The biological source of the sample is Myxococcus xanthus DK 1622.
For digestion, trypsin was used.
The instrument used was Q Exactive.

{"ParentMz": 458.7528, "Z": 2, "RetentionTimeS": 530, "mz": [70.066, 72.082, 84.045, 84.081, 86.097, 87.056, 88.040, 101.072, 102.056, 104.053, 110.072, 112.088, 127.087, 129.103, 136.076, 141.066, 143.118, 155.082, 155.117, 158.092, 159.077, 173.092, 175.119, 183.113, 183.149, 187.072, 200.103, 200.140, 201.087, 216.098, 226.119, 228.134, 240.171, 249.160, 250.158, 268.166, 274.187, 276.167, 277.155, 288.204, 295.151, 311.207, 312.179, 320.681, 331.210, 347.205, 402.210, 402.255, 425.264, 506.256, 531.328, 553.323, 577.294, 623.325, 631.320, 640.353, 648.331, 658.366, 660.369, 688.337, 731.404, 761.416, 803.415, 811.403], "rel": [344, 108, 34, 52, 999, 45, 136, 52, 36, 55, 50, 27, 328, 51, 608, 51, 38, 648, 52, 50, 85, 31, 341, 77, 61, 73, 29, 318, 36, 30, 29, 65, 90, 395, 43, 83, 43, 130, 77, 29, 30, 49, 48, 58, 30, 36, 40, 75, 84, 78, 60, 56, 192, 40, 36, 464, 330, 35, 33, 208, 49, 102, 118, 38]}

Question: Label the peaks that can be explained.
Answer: y1 = 175.12, y2 = 312.18, y3 = 425.26, y4 = 553.32, y5 = 640.35, y5++ = 320.68, y6 = 803.42, y6++ = 402.21, b2 = 277.16, y1-NH3 = 158.09, y2-NH3 = 295.15, y5-NH3 = 623.33, a2 = 249.16, int SQ = 216.10, Imm-Q-NH3 = 84.05, Imm-L/I = 86.10, Imm-Q = 101.07, Imm-H = 110.07, Imm-R-NH3 = 112.09, Imm-Y = 136.08

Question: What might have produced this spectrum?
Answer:
* LYSQLHR (very strong)
Apparently also in the isolation window: GPIAATETR (2+), giving b2 = 155.08, b3 = 268.17, y2 = 276.17, y4 = 506.26, y5 = 577.29, y6 = 648.33, y7 = 761.42